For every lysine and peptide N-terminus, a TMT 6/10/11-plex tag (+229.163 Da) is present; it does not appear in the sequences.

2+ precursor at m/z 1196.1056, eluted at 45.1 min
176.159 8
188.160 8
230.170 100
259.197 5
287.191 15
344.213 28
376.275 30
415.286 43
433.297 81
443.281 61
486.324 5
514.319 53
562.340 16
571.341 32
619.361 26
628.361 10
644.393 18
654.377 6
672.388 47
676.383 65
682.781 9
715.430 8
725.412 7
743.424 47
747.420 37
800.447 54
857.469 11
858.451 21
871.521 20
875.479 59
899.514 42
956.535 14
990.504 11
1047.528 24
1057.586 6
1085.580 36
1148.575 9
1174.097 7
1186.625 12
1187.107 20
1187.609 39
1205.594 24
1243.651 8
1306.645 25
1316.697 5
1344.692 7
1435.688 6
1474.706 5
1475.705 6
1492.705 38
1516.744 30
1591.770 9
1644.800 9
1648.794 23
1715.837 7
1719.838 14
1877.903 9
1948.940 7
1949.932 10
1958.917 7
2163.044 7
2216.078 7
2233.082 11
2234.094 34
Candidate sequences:
1. GGVAGTAGVGETGTGDQAGGEGK (near certain)
Modified residues: only the fixed ones | Formula: C92[13C]8H165N27[15N]2O38 | Monoisotopic mass: 2390.2079 Da
Peaks accounted for: 230.17 = cleaved tag, 433.30 = y2, 676.38 = y5, 443.28 = b3, 875.48 = y7, 800.45 = b8, 514.32 = b4, 672.39 = b6, 743.42 = b7, 415.29 = a3, 899.51 = b9, 1187.61 = precursor-H2O^2+ isotope, 1492.71 = y14, 747.42 = y6, 1085.58 = b11, 571.34 = b5, 376.28 = y1, 1516.74 = b16, 344.21 = b2, 619.36 = y4, 1306.65 = y12, 1047.53 = y9, 1205.59 = y11, 1648.79 = y16, 858.45 = y7-NH3, 1187.11 = precursor-H2O^2+, 871.52 = a9, 644.39 = a6, 562.34 = y3, 287.19 = b1, 956.54 = b10, 1719.84 = y17, 1186.63 = b12, 857.47 = y7-H2O, 990.50 = y8, 1949.93 = y20 isotope, 1877.90 = y19, 1644.80 = b17, 1591.77 = y15, 1148.58 = y10, 1243.65 = b13, 715.43 = a7, 1344.69 = b14, 1958.92 = b21, 1715.84 = b18, 725.41 = b7-H2O, 1948.94 = y20, 1435.69 = y13, 1057.59 = a11, 654.38 = b6-H2O, 1475.71 = y14-H2O isotope, 259.20 = a1, 1474.71 = y14-H2O, 1316.70 = a14, 486.32 = a4

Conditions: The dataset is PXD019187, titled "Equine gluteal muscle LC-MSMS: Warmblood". The origin of the sample is Equus caballus. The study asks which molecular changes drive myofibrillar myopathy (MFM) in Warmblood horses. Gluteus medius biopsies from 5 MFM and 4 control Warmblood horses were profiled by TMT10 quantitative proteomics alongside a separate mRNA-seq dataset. Protease used: trypsin. The peptides were measured on Q Exactive HF.